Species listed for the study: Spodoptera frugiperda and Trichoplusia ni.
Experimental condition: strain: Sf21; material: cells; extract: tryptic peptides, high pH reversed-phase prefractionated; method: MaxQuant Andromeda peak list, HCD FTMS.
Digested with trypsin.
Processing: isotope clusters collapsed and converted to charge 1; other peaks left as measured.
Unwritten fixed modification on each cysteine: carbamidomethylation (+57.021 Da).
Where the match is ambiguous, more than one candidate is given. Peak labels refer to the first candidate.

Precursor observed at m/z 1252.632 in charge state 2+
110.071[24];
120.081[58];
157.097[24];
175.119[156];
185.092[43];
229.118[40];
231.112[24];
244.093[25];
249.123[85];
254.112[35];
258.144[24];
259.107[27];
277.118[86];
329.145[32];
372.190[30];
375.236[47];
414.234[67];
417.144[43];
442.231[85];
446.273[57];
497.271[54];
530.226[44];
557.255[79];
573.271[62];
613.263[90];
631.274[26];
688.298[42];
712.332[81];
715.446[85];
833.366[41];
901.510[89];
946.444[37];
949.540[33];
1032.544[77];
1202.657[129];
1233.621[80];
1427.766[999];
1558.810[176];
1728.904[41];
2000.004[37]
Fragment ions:
ion	m/z
y1 +R	175.119
y3 +SI	375.236
y4 +A	446.273
y7 +GLV	715.446
y9 +GE	901.510
y10 +M	1032.544
y12 +GL	1202.657
y14 +PQ	1427.766
y15 +M	1558.810
y17 +GL	1728.904
b2 +EF	277.118
b8	833.366
b9 +L	946.444
b2-H2O	259.107
b3-H2O	372.190
a2	249.123
internal-PS-CO	157.097
internal-PS	185.092
internal-ID	229.118
internal-GEG	244.093
internal-SGL	258.144
internal-PSSG	329.145
internal-PSSGL	442.231
internal-PSSGLM	573.271
imm(F)	120.081
Sequences that fit: {"EFIDPSSGLMPQGLMGEGLVASIR": "99%"}
Modified residues: none
Calculated monoisotopic mass: 2503.2451 Da
Cleavages seen: 12 of 23
Neutral mass: 2503.249 Da
Order not shown by the fragments: E1-F2, I3-S7, P11-Q12, G13-L14, G16-E17, G18-V20, S22-I23